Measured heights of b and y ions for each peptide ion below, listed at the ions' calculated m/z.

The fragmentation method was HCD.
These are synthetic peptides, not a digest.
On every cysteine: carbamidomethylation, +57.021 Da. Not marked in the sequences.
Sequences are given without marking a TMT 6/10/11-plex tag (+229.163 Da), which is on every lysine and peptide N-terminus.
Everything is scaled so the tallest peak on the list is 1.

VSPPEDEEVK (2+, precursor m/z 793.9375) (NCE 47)
329.24[1.00] (b1)
376.28[0.69] (y1)
416.27[0.56] (b2)
475.34[0.36] (y2)
513.32[0.03] (b3)
604.39[0.13] (y3)
733.43[0.15] (y4)
739.42[0.02] (b5)
848.46[0.09] (y5)
854.45[0.06] (b6)
977.50[0.04] (y6)
983.49[0.02] (b7)
1074.55[0.09] (y7)
1112.53[0.02] (b8)
1171.60[0.04] (y8)
1258.64[0.01] (y9)

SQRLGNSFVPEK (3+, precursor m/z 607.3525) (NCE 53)
253.16[0.04] (y2^2)
301.18[0.18] (b3^2)
301.69[0.07] (y3^2)
317.20[0.64] (b1)
357.73[0.02] (b4^2)
376.28[1.00] (y1)
386.24[0.05] (b5^2)
443.26[0.21] (b6^2)
445.26[0.56] (b2)
486.77[0.17] (b7^2)
505.32[0.44] (y2)
601.36[0.10] (b3)
602.37[0.51] (y3)
701.44[0.02] (y4)
714.45[0.01] (b4)
885.51[0.06] (b6)
972.54[0.04] (b7)
1119.61[0.02] (b8)

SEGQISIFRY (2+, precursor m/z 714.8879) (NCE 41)
182.08[0.03] (y1)
317.20[0.21] (b1)
338.18[0.09] (y2)
446.24[0.28] (b2)
485.25[0.10] (y3)
503.27[0.22] (b3)
598.33[0.04] (y4)
624.35[0.08] (b9^2)
631.32[1.00] (b4)
685.37[0.10] (y5)
744.41[0.30] (b5)
798.45[0.04] (y6)
831.44[0.44] (b6)
926.51[0.08] (y7)
944.53[0.09] (b7)
983.53[0.15] (y8)
1091.59[0.08] (b8)
1112.57[0.11] (y9)

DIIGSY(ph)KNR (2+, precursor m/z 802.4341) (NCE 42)
175.12[0.29] (y1)
289.16[0.07] (y2)
345.20[1.00] (b1)
458.28[0.37] (b2)
517.26[0.03] (y6^2)
571.37[0.15] (b3)
573.80[0.03] (y7^2)
628.39[0.05] (b4)
630.34[0.06] (y8^2)
646.42[0.03] (y3)
715.42[0.05] (b5)
958.45[0.02] (b6)
976.48[0.01] (y5)
1033.50[0.08] (y6)
1146.59[0.05] (y7)
1259.67[0.06] (y8)
1429.75[0.05] (b8)

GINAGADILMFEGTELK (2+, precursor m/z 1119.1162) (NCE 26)
287.19[0.11] (b1)
376.28[0.57] (y1)
400.28[0.25] (b2)
489.36[0.38] (y2)
514.32[0.28] (b3)
585.36[0.29] (b4)
618.40[0.17] (y3)
642.38[0.17] (b5)
713.41[0.20] (b6)
719.45[0.09] (y4)
776.47[0.53] (y5)
828.44[1.00] (b7)
905.51[0.27] (y6)
941.53[0.41] (b8)
1052.58[0.42] (y7)
1054.61[0.53] (b9)
1183.62[0.40] (y8)
1185.65[0.39] (b10)
1296.71[0.36] (y9)
1332.72[0.20] (b11)
1409.79[0.47] (y10)
1461.76[0.30] (b12)
1518.78[0.05] (b13)
1524.82[0.16] (y11)
1595.86[0.07] (y12)
1619.83[0.04] (b14)
1652.88[0.18] (y13)
1723.91[0.09] (y14)
1748.87[0.13] (b15)
1837.96[0.13] (y15)
1861.96[0.11] (b16)
1951.04[0.02] (y16)

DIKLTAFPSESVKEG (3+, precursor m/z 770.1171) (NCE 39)
345.20[0.60] (b1)
408.27[0.32] (b3^2)
458.28[0.20] (b2)
464.82[0.36] (b4^2)
515.34[1.00] (b5^2)
531.29[0.05] (y8^2)
550.86[0.94] (b6^2)
562.34[0.52] (y3)
604.82[0.01] (y9^2)
624.39[0.45] (b7^2)
661.41[0.19] (y4)
672.92[0.01] (b8^2)
716.43[0.04] (b9^2)
748.44[0.27] (y5)
780.96[0.06] (b10^2)
815.54[0.11] (b3)
824.47[0.05] (b11^2)
877.48[0.11] (y6)
926.04[0.01] (y13^2)
928.62[0.08] (b4)
964.51[0.19] (y7)
982.58[0.03] (y14^2)
1029.67[0.10] (b5)
1061.57[0.43] (y8)
1100.71[0.10] (b6)
1208.64[0.08] (y9)
1247.78[0.07] (b7)
1279.67[0.04] (y10)
1380.72[0.04] (y11)
1493.80[0.01] (y12)

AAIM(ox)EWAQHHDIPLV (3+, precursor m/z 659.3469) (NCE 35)
118.09[0.05] (y1)
231.17[0.11] (y2)
301.21[0.04] (b1)
328.22[0.30] (y3)
372.24[0.09] (b2)
485.33[0.25] (b3)
632.36[0.08] (b4)
642.32[0.07] (b9^2)
710.85[0.09] (b10^2)
761.41[0.20] (b5)
768.37[1.00] (b11^2)
802.90[0.01] (y13^2)
824.91[0.25] (b12^2)
873.44[0.01] (b13^2)
947.49[0.03] (b6)
1018.52[0.04] (b7)
1146.58[0.07] (b8)
1283.64[0.02] (b9)

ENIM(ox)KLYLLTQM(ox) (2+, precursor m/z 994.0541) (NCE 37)
166.05[0.17] (y1)
294.11[0.22] (y2)
359.21[0.50] (b1)
395.16[0.20] (y3)
473.26[0.37] (b2)
508.24[0.07] (y4)
586.34[0.35] (b3)
602.36[0.46] (b6^2)
683.89[1.00] (b7^2)
733.38[0.07] (b4)
740.44[0.91] (b8^2)
796.98[0.46] (b9^2)
847.50[0.20] (b10^2)
911.53[0.07] (b11^2)
1090.63[0.09] (b5)
1203.72[0.04] (b6)
1366.78[0.07] (b7)

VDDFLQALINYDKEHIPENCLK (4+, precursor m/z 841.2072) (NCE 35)
329.24[0.03] (b1)
376.28[0.36] (y1)
444.27[0.05] (b2)
489.36[0.16] (y2)
495.27[0.35] (y6^2)
551.81[0.05] (y7^2)
559.29[0.18] (b3)
649.39[0.11] (y3)
706.36[0.44] (b4)
754.07[0.13] (b15^3)
763.43[0.19] (y4)
791.77[0.03] (b16^3)
805.78[0.03] (y16^3)
819.45[0.28] (b5)
863.49[0.07] (y10^2)
892.48[0.08] (y5)
921.00[0.05] (y11^2)
947.50[0.16] (b6)
989.53[1.00] (y6)
997.55[0.06] (b13^2)
1002.53[0.05] (y12^2)
1018.54[0.31] (b7)
1059.56[0.14] (y13^2)
1062.07[0.21] (b14^2)
1102.61[0.07] (y7)
1116.10[0.10] (y14^2)
1130.60[0.31] (b15^2)
1131.62[0.36] (b8)
1187.15[0.07] (b16^2)
1208.16[0.04] (y16^2)
1244.71[0.07] (b9)